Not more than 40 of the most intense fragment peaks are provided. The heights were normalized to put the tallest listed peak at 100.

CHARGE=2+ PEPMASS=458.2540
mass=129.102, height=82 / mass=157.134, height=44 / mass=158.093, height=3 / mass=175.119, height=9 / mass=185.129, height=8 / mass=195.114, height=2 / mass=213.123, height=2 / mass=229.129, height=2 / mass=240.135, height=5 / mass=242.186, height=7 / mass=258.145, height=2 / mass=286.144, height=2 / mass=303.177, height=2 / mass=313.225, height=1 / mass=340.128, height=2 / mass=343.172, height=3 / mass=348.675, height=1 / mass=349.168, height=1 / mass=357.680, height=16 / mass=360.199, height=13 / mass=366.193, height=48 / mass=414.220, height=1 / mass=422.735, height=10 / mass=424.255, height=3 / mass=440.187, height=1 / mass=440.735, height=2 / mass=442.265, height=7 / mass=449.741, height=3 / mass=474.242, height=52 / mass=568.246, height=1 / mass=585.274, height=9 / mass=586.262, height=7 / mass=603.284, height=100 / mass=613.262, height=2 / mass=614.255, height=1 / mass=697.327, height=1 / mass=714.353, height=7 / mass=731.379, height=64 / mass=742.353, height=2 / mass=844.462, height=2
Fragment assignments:
157.134 → a2
158.093 → y1-NH3
175.119 → y1
185.129 → b2
213.123 → b4-NH3++
229.129 → y2-NH3
240.135 → KE-H2O internal
242.186 → LK internal
258.145 → KE internal
303.177 → y3
313.225 → b3
343.172 → y4-NH3
357.680 → y7-NH3++
360.199 → y4
366.193 → y7++
414.220 → y8-NH3++
422.735 → y8++
424.255 → b4-H2O
442.265 → b4
449.741 → prec-NH3++
474.242 → y5
585.274 → y6-H2O
586.262 → y6-NH3
603.284 → y6
714.353 → y7-NH3
731.379 → y7
844.462 → y8
Assignment: ALKENGGAR (prob. 99%)
Modifications: none | Monoisotopic mass: 914.4934 Da | Error: +0.1 ppm | Backbone bonds with an ion: 7 of 8 | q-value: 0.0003 | Neutral mass: 914.493 Da | Order taken from the database: G7-A8

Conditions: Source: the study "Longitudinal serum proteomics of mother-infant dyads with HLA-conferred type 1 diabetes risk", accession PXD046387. The origin of the sample is Homo sapiens. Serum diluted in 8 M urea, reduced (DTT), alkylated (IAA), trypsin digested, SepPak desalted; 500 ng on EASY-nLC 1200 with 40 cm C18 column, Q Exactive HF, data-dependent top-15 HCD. Sample details: material: cord blood serum; clinical group: HLA-conferred type 1 diabetes risk; time: birth. Protease: trypsin. The spectra come from Q Exactive HF, and fragmentation was by HCD.